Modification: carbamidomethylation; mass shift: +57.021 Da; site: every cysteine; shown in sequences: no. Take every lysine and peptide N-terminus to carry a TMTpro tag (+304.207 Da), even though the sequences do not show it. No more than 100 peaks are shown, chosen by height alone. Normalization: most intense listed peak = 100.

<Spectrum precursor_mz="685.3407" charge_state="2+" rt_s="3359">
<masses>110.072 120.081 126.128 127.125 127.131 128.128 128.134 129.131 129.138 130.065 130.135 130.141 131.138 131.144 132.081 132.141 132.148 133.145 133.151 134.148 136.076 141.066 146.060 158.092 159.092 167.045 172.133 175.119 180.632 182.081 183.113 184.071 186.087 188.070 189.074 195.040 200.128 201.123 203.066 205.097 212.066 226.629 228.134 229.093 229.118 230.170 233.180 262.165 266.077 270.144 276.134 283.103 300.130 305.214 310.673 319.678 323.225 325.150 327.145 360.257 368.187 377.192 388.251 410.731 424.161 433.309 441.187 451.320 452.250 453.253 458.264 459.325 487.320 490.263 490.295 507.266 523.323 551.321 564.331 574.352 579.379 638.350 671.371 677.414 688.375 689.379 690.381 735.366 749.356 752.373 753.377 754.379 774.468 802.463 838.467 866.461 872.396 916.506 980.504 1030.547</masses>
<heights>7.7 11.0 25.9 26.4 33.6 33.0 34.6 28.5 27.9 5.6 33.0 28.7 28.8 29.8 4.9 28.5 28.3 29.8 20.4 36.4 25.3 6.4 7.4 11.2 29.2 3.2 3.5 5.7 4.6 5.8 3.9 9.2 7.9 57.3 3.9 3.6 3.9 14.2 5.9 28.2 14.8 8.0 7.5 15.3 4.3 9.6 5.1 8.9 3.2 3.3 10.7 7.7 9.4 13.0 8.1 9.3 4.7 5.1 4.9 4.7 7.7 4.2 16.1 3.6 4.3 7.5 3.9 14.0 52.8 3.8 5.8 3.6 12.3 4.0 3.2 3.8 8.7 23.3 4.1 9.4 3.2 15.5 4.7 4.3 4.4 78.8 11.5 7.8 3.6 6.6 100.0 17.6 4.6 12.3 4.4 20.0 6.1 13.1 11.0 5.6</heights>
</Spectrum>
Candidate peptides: {"M(ox)VSDINNAW": "99%"}
Calculated monoisotopic mass: 1368.6668 Da
Precursor error: +0.0 ppm
Bond coverage: 8 of 8
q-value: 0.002
Protein match: Alpha-actinin-1 (ACTN1, P12814)
Position in protein: 360-368
Neutral mass: 1368.667 Da
Peptide ends: one end was not made by the enzyme
Stretches of unproven order: none
Explained peaks: [(205.10, "y1+"), (276.13, "y2+"), (452.25, "b1+"), (551.32, "b2+"), (638.35, "b3+"), (753.38, "b4+"), (866.46, "b5+"), (980.50, "b6+"), (487.32, "b2-CH4SO+"), (574.35, "b3-CH4SO+"), (689.38, "b4-CH4SO+"), (735.37, "b4-H2O+"), (802.46, "b5-CH4SO+"), (916.51, "b6-CH4SO+"), (1030.55, "b7-CH4SO+"), (523.32, "a2+"), (838.47, "a5+"), (300.13, "int NNA"), (159.09, "Imm-W"), (305.21, "cleaved tag"), (126.13, "reporter"), (127.13, "reporter"), (127.13, "reporter"), (128.13, "reporter"), (128.13, "reporter"), (129.13, "reporter"), (129.14, "reporter"), (130.14, "reporter"), (130.14, "reporter"), (131.14, "reporter"), (131.14, "reporter"), (132.14, "reporter"), (132.15, "reporter"), (133.15, "reporter"), (133.15, "reporter"), (134.15, "reporter"), (453.25, "b1+ isotope"), (690.38, "b4-CH4SO+ isotope"), (754.38, "b4+ isotope")]

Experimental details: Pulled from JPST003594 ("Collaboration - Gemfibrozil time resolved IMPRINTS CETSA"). The sample was prepared from Homo sapiens. Conditions of this sample: strain: PC3; fraction: 5. The sample was digested using trypsin. The mass spectrometer used was Q Exactive, with HCD as the fragmentation method.